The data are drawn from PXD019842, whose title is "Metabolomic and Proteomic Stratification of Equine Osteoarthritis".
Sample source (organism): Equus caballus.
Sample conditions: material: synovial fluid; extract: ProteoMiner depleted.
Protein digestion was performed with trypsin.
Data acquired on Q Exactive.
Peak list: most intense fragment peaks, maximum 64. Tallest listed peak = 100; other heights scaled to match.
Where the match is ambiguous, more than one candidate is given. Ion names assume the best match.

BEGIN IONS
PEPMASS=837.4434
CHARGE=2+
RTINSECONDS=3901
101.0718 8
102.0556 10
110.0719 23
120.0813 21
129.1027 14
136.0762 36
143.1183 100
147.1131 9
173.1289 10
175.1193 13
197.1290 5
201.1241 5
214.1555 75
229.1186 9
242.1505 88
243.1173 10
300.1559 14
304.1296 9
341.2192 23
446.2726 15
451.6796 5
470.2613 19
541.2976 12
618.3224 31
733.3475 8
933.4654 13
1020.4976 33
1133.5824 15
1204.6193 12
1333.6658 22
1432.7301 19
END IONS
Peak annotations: 175.1193 -> y1 +R; 446.2726 -> y4 +LTG; 618.3224 -> y6 +GD; 733.3475 -> y7 +D; 933.4654 -> y9 +SL; 1020.4976 -> y10 +S; 1133.5824 -> y11 +L; 1204.6193 -> y12 +A; 1333.6658 -> y13 +E; 1432.7301 -> y14 +V; 242.1505 -> b2 +[Carbamidomethyl]-LA; 341.2192 -> b3 +V; 470.2613 -> b4 +E; 541.2976 -> b5 +A; 143.1183 -> a1; 214.1555 -> a2; 173.1289 -> internal-LS-CO; 201.1241 -> internal-LS; 229.1186 -> internal-VE; 300.1559 -> internal-AVE; 102.0556 -> Imm-E
First choice: [Carbamidomethyl]-LAVEALSSLDGDLTGR
Chance of being right: 0.70
Observed mass: 1672.872 Da